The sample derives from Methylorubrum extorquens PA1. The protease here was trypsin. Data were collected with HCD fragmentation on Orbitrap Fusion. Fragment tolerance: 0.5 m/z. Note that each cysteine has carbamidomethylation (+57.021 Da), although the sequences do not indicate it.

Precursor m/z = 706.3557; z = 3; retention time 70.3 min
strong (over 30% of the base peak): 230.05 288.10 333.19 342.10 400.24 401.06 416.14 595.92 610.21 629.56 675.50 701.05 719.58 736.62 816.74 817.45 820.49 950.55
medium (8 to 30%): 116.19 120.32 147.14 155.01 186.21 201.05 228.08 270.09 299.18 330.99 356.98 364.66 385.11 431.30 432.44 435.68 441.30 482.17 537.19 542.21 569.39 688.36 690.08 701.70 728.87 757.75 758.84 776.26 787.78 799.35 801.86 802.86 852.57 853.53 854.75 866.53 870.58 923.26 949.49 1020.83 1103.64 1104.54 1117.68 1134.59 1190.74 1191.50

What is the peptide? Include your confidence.
TQLDGNVAALNAETGETVWK
Posterior probability: 99%

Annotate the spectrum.
y6 or b15-H2O^2+	719.58
b2	230.05
y7	820.49
y2	333.19
b6	629.56
y8	949.49
b8	799.35
y15^2+	801.86
y10	1134.59
b9	870.58
b4-NH3	441.30
y1	147.14

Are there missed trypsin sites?
None were missed.

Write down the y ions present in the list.
y1, y2, y7, y8, y10 and y15.